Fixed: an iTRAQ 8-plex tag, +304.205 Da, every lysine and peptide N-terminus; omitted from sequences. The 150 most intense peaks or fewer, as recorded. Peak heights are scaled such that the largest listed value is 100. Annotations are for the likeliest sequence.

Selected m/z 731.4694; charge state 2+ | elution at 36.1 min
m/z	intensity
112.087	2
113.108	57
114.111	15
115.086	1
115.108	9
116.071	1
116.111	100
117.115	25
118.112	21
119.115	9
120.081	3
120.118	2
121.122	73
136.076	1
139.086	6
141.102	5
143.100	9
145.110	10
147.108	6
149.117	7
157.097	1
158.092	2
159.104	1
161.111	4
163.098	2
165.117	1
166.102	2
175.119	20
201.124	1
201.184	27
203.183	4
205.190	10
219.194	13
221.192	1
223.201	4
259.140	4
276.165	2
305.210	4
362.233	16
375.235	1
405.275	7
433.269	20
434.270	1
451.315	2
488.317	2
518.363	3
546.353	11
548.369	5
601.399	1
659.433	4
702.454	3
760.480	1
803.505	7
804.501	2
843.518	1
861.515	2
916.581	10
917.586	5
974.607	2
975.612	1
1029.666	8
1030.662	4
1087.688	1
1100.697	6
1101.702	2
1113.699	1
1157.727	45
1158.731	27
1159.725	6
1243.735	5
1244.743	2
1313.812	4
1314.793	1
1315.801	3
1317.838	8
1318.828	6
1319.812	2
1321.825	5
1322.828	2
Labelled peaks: 175.119 [y1+]; 276.165 [y2+]; 375.235 [y3+]; 488.317 [y4+]; 601.399 [y5+]; 702.454 [y6+]; 803.505 [y7+]; 916.581 [y8+]; 1029.666 [y9+]; 1100.697 [y10+]; 362.233 [b1+]; 433.269 [b2+]; 546.353 [b3+]; 659.433 [b4+]; 760.480 [b5+]; 861.515 [b6+]; 974.607 [b7+]; 1087.688 [b8+]; 158.092 [y1-NH3+]; 259.140 [y2-NH3+]; 843.518 [b6-H2O+]; 405.275 [a2+]; 518.363 [a3+]; 112.087 [R-NH3 immonium]; 305.210 [intact tag]; 113.108 [reporter]; 114.111 [reporter]; 115.108 [reporter]; 116.111 [reporter]; 117.115 [reporter]; 118.112 [reporter]; 119.115 [reporter]; 120.118 [reporter]; 121.122 [reporter]; 434.270 [b2+ iso1]; 804.501 [y7+ iso1]; 917.586 [y8+ iso1]; 975.612 [b7+ iso1]; 1030.662 [y9+ iso1]; 1101.702 [y10+ iso1]
Suggested sequence: GAILTTLLVTR - 0.99
Modified residues: only the fixed ones
Matched intensity: 66%
Backbone bonds with an ion: 10 of 10
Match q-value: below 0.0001
Neutral mass: 1460.924 Da
Residues whose order the peaks leave open: none

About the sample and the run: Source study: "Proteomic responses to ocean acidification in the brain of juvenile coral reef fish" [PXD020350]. This sample is of Acanthochromis polyacanthus origin. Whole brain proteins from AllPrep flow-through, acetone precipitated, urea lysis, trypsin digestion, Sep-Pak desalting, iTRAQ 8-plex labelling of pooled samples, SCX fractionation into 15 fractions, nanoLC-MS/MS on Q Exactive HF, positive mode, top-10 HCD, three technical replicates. Conditions of this sample: material: whole brain; time: juvenile, 5 weeks old; extract: protein, tryptic peptides, SCX fractionated; mixed channels: control and elevated CO2 (short-term, long-term, inter-generational) for sensitive and tolerant parental phenotypes. The enzyme used for digestion was trypsin. MS used: Q Exactive HF.